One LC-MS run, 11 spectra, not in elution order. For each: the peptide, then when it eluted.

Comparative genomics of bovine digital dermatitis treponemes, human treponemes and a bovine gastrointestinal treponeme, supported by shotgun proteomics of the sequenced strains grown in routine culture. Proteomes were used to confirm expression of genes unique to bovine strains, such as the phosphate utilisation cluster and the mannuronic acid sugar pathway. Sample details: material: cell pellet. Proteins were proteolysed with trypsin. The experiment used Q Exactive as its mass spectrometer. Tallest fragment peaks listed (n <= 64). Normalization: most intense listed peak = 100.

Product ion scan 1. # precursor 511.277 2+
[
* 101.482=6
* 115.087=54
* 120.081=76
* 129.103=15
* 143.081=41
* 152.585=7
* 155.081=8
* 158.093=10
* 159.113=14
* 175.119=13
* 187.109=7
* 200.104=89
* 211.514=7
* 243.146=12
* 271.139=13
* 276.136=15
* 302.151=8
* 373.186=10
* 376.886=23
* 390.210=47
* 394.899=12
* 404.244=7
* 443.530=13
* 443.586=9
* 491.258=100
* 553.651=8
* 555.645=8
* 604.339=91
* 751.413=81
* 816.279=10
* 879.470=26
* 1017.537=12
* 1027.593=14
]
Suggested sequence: AAGAFITGTGR
Estimated confidence: 0.99
Fragment ions: y1 = 175.12, y4 = 390.21, y5 = 491.26, y6 = 604.34, y7 = 751.41, y9 = 879.47, b2 = 143.08, b3 = 200.10, b4 = 271.14, y1-NH3 = 158.09, y4-NH3 = 373.19, a2 = 115.09, a4 = 243.15, GAF internal = 276.14, imm. F = 120.08
Recorded at 33.4 min

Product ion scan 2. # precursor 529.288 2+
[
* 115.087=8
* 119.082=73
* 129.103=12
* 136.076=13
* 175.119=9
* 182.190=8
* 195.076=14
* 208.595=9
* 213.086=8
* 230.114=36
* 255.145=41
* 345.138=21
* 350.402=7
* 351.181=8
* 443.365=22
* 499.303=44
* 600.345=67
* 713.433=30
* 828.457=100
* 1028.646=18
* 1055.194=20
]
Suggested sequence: TQDITGGLPR
Estimated confidence: 0.99
Fragment ions: y1 = 175.12, y5 = 499.30, y6 = 600.35, y7 = 713.43, y8 = 828.46, b2 = 230.11, b3 = 345.14, y2-NH3 = 255.15, b2-NH3 = 213.09
Recorded at 35.2 min

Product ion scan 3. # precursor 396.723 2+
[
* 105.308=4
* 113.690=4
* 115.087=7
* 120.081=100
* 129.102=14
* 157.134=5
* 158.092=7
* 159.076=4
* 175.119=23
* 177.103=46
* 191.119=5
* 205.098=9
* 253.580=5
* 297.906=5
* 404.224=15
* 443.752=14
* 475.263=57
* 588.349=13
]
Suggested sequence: GFLAASAR
Estimated confidence: 0.99
Fragment ions: y1 = 175.12, y4 = 404.22, y5 = 475.26, y6 = 588.35, b2 = 205.10, y1-NH3 = 158.09, a2 = 177.10, AS internal = 159.08, imm. F = 120.08
Recorded at 31.4 min

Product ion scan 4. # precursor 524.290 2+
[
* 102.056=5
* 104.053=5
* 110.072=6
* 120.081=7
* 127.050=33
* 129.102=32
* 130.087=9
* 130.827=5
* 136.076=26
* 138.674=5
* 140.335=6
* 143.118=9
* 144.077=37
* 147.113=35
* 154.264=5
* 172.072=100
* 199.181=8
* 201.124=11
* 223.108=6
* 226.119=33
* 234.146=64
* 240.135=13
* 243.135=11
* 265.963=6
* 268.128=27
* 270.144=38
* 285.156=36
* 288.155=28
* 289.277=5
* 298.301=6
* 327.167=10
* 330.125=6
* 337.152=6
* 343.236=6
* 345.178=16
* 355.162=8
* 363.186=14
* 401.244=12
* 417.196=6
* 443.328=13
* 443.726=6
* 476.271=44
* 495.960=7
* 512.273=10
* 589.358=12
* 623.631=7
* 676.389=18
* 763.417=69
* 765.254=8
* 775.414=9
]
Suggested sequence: NGLSSLLESK
Estimated confidence: 0.99
Fragment ions: y1 = 147.11, y2 = 234.15, y3 = 363.19, y4 = 476.27, y5 = 589.36, y6 = 676.39, y7 = 763.42, b2 = 172.07, b3 = 285.16, y1-H2O = 129.10, y1-NH3 = 130.09, y3-H2O = 345.18, b3-NH3 = 268.13, b4-NH3 = 355.16, a2 = 144.08, LS internal = 201.12, LE internal = 243.14, LSS-H2O internal = 270.14, LSS internal = 288.16, imm. E = 102.06
Recorded at 48.6 min

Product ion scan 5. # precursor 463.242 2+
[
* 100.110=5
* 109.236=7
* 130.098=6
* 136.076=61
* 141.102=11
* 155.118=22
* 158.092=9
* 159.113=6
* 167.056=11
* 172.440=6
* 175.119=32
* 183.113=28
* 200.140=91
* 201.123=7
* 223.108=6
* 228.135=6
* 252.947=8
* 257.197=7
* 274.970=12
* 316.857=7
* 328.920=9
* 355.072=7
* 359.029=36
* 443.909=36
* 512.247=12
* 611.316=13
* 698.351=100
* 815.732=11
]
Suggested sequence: NISVSYSR
Estimated confidence: 0.98
Fragment ions: y1 = 175.12, y4 = 512.25, y5 = 611.32, y6 = 698.35, b2 = 228.14, y1-NH3 = 158.09, a2 = 200.14, IS-H2O internal = 183.11, IS internal = 201.12, imm. Y = 136.08
Recorded at 29.2 min

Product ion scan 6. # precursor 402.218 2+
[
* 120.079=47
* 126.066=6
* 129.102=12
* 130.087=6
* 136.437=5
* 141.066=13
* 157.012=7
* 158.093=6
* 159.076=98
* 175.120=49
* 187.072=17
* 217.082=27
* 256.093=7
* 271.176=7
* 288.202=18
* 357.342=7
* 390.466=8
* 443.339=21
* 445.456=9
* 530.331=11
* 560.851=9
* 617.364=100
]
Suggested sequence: DASELLR
Estimated confidence: 0.95
Fragment ions: y1 = 175.12, y2 = 288.20, y4 = 530.33, y5 = 617.36, b2 = 187.07, y1-NH3 = 158.09, y2-NH3 = 271.18, b3-H2O = 256.09, a2 = 159.08, SE internal = 217.08
Recorded at 37.2 min

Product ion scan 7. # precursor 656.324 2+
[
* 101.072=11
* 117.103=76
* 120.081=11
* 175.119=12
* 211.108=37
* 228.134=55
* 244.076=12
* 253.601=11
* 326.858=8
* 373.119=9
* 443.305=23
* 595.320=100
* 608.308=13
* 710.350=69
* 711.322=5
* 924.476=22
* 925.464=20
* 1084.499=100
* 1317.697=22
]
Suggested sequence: VQC[+57.0215]TIDSVFSR
Estimated confidence: 0.99
Fragment ions: y1 = 175.12, y5 = 595.32, y6 = 710.35, y8 = 924.48, y9 = 1084.50, b2 = 228.13, b2-NH3 = 211.11, imm. Q = 101.07, imm. F = 120.08
Recorded at 47.3 min

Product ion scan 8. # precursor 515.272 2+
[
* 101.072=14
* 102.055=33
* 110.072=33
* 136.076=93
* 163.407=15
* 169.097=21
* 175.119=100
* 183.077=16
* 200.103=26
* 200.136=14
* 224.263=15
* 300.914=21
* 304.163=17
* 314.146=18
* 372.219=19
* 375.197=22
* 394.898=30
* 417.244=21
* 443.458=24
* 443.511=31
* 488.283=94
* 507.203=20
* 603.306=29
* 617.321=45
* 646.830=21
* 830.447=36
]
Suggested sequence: AQNLLDAER
Estimated confidence: 0.98
Fragment ions: y1 = 175.12, y2 = 304.16, y3 = 375.20, y5 = 603.31, y7 = 830.45, b2 = 200.10, b3 = 314.15, b2-NH3 = 183.08, imm. Q = 101.07, imm. E = 102.06
Recorded at 33.2 min

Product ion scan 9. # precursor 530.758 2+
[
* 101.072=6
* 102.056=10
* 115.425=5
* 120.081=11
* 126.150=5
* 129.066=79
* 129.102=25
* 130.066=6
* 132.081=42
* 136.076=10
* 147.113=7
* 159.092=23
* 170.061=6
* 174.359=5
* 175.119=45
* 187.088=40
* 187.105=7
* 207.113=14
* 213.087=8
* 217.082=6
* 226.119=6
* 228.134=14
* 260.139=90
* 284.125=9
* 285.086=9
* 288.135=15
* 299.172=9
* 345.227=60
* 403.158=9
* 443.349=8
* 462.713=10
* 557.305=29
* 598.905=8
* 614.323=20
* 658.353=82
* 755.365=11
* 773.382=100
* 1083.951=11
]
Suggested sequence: TWDTPDAVR
Estimated confidence: 0.99
Fragment ions: y1 = 175.12, y3 = 345.23, y5 = 557.31, y6 = 658.35, y7 = 773.38, b2 = 288.14, b3 = 403.16, y7-H2O = 755.37, a2 = 260.14, PD internal = 213.09, DT internal = 217.08, PDA internal = 284.13, imm. W = 159.09
Recorded at 37.1 min

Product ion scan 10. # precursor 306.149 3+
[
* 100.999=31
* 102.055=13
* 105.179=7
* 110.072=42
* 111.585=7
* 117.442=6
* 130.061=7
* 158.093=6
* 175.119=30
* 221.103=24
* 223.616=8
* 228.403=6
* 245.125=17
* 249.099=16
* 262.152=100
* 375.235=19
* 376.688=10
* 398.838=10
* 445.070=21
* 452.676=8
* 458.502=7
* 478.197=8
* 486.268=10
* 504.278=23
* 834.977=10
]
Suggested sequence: M[+15.9949]QHELSR
Estimated confidence: 0.99
Fragment ions: y1 = 175.12, y2 = 262.15, y3 = 375.24, y4 = 504.28, y1-NH3 = 158.09, y2-NH3 = 245.13, y4-H2O = 486.27, y6-NH3++ = 376.69, imm. E = 102.06, imm. H = 110.07
Recorded at 13.5 min

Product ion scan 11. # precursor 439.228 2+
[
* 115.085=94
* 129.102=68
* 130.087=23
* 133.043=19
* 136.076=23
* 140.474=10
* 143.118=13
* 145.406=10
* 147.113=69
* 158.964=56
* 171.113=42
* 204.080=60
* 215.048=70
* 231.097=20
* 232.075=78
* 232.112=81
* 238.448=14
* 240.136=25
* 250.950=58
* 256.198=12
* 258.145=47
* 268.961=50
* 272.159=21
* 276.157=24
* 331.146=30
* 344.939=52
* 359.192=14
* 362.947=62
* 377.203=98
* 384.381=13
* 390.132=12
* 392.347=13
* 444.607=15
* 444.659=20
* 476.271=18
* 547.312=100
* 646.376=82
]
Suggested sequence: AC[+57.0215]VAVTEK
Estimated confidence: 0.99
Fragment ions: y1 = 147.11, y2 = 276.16, y3 = 377.20, y4 = 476.27, y5 = 547.31, y6 = 646.38, b2 = 232.08, b3 = 331.15, y1-H2O = 129.10, y1-NH3 = 130.09, y2-H2O = 258.15, y3-H2O = 359.19, a2 = 204.08, VA-CO internal = 143.12, VA internal = 171.11, TE internal = 231.10, AVT internal = 272.16, imm. C(cam) = 133.04
Recorded at 18.7 min